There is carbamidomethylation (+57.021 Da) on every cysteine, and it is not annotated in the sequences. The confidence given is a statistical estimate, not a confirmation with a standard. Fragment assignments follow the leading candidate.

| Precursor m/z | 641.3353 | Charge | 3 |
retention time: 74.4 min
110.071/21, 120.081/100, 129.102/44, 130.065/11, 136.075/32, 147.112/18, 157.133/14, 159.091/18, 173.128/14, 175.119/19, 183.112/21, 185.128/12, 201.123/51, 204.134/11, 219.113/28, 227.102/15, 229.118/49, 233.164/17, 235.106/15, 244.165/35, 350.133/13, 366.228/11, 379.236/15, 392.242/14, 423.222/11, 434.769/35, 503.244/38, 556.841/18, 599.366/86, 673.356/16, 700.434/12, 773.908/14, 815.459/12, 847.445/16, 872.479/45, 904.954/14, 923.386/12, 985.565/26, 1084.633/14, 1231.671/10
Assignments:
120.081 → Imm-F
129.102 → y1-H2O+
147.112 → y1+
201.123 → a2+
229.118 → b2+
235.106 → int(FS)
244.165 → y2+
350.133 → int(DFS)
700.434 → y6+
773.908 → y14++
815.459 → y7+
847.445 → y15++
872.479 → y8+
904.954 → y16++
985.565 → y9+
1084.633 → y10+
1231.671 → y11+
Possible sequences:
  IDFSDIM[Oxidation]VLGDINTKPK [0.99]
Modified residues: oxidation on M7
Molecular formula: C85H140N20O28S
Monoisotopic mass: 1920.9867 Da
Explained intensity: 50%
Backbone bonds with an ion: 11 of 16
Protein match: Solute carrier family 12 member 2 (SLC12A2, P55011)
Location: 1081-1097
Neutral mass: 1920.984 Da

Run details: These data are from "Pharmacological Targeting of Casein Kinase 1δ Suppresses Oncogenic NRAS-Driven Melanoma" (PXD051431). Species: Homo sapiens. The sample: material: cells; treatment: bait: FLAG-S-USP46; extract: tandem affinity purification (anti-FLAG then S-protein). Proteins were cut into peptides with trypsin. The fragmentation method was HCD, and the measurements were made on Q Exactive.